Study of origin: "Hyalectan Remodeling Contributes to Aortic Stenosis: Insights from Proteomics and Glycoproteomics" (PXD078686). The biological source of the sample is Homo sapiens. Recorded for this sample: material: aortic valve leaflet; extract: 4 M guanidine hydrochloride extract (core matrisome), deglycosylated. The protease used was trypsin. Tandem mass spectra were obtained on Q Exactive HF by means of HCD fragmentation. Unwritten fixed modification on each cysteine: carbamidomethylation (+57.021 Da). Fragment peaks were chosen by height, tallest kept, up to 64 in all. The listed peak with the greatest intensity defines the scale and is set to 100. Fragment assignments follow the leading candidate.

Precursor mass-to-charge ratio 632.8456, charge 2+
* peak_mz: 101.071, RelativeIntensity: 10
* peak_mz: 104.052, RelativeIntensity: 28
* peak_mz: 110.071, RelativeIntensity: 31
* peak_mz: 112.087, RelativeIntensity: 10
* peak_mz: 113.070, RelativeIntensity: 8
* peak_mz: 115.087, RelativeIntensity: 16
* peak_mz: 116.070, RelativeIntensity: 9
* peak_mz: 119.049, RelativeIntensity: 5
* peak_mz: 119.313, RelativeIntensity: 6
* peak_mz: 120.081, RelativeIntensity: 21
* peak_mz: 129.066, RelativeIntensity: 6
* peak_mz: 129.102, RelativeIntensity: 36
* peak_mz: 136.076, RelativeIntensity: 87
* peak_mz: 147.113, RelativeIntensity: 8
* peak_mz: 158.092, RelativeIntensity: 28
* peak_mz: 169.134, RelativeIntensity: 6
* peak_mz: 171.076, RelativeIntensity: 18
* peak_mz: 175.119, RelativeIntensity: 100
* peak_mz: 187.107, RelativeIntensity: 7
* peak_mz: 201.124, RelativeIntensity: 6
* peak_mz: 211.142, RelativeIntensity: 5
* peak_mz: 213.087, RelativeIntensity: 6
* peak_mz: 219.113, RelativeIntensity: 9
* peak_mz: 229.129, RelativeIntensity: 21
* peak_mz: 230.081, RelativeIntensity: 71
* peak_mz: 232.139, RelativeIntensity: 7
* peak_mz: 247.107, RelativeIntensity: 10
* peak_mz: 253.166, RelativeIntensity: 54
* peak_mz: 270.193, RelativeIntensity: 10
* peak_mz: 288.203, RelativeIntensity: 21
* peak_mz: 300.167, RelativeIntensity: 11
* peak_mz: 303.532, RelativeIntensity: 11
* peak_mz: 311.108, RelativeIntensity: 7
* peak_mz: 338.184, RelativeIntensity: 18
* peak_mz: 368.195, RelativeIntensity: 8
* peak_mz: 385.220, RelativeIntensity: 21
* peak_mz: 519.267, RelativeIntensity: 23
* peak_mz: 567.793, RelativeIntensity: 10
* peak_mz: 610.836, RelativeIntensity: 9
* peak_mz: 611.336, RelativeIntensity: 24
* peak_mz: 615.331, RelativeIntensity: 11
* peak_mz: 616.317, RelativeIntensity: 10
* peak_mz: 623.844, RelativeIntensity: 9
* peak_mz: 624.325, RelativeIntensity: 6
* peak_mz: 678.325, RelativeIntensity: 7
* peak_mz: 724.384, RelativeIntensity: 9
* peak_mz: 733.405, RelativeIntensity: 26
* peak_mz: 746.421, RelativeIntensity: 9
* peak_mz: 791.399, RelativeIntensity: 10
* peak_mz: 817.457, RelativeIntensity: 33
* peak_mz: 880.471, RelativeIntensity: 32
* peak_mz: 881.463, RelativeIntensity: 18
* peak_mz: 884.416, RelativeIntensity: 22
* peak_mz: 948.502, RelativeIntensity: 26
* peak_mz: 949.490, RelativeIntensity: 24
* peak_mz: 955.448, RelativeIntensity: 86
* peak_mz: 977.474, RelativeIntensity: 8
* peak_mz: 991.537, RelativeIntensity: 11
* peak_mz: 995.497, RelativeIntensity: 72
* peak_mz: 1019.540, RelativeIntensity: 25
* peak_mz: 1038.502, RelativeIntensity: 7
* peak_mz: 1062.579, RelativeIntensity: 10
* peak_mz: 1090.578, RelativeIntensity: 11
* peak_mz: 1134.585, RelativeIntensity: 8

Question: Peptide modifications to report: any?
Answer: None to report.

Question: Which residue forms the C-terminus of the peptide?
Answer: R (arginine).

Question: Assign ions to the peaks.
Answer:
ion	m/z
y1 +R	175.12
y5	519.27
y7 +TL	733.41
y8 +F	880.47
y9 +D	995.50
b2 +LR	270.19
b3 +D	385.22
b6 +FTL	746.42
b7 +A	817.46
b8 +M	948.50
b9 +A	1019.54
b10 +A	1090.58
y1-NH3	158.09
y2-NH3	229.13
y3-NH3	300.17
y10-NH3	1134.59
y10-NH3 2+	567.79
b2-NH3	253.17
b3-NH3	368.20
b5-H2O	615.33
b5-NH3	616.32
a9	991.54
a10	1062.58
parent-H2O 2+	623.84
imm M	104.05
imm R-NH3	112.09
imm F	120.08

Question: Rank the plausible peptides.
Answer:
- LRDFTLAMAAR (confidence 0.99)

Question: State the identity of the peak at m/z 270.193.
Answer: The peak at m/z 270.193 is the ion b2, which here means the first 2 residues (LR), charge 1+.

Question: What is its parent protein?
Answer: Olfactomedin-like protein 3 (OLFML3, Q9NRN5), residues 186 to 196.

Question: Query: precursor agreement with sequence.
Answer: The computed m/z is 632.8452; the error is therefore +0.7 ppm.